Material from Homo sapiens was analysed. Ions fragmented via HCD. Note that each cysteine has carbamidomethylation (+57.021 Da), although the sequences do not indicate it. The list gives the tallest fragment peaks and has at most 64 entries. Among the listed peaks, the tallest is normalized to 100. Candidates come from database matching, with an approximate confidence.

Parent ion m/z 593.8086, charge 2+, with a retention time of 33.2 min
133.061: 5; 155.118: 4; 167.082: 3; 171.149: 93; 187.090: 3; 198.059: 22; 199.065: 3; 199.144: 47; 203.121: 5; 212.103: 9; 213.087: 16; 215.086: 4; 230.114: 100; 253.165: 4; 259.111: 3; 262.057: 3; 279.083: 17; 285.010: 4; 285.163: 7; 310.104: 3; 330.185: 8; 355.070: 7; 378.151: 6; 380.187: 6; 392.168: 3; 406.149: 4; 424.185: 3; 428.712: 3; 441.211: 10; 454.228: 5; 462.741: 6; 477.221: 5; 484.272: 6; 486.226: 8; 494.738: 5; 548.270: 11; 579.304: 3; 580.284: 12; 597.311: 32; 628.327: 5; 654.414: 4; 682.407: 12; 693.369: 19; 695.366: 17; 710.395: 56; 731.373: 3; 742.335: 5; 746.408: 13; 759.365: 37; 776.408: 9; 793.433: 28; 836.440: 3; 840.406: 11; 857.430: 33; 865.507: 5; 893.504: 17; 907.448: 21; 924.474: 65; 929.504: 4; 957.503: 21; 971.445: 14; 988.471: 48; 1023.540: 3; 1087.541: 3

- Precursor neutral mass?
  1185.603 Da, i.e. (m/z − 1.00728) × 2.

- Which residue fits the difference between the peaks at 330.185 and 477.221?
  gap=147.036; residue=methionine (M) with oxidation; residue mass=147.035

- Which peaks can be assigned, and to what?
  y1 +N = 133.06, y2 +P = 230.11, y4 +PN = 441.21, y5 +R = 597.31, y6 +I = 710.40, y7 +M(+15.99) = 857.43, y8 +M = 988.47, y8^2 = 494.74, y9 +V = 1087.54, b2 +VV = 199.14, b3 +M = 330.19, b4 +M(+15.99) = 477.22, b6 +IR = 746.41, b8 +PN = 957.50, y2-H2O = 212.10, y2-NH3 = 213.09, y4-NH3 = 424.19, y5-NH3 = 580.28, y6-NH3 = 693.37, y7-CH4SO = 793.43, y7-NH3 = 840.41, y8-CH4SO = 924.47, y8-NH3 = 971.45, y8-CH4SO^2 = 462.74, y8-NH3^2 = 486.23, y9-CH4SO = 1023.54, b6-CH4SO = 682.41, b8-CH4SO = 893.50, a2 = 171.15, a8 = 929.50, int. MM(+15.99) = 279.08, int. VMM(+15.99) = 378.15, int. MM(+15.99)I = 392.17, int. MM(+15.99)IR = 548.27

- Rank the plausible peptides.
  1. VVMM(+15.99)IRPNPN - high

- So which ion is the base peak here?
  m/z 230.114 is assigned as y2, that is, the last 2 residues (PN), charge 1+.

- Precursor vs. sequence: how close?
  Against the calculated m/z of 593.8072, the error is +2.4 ppm.

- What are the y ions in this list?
  y1, y2, y4, y5, y6, y7, y8 and y9.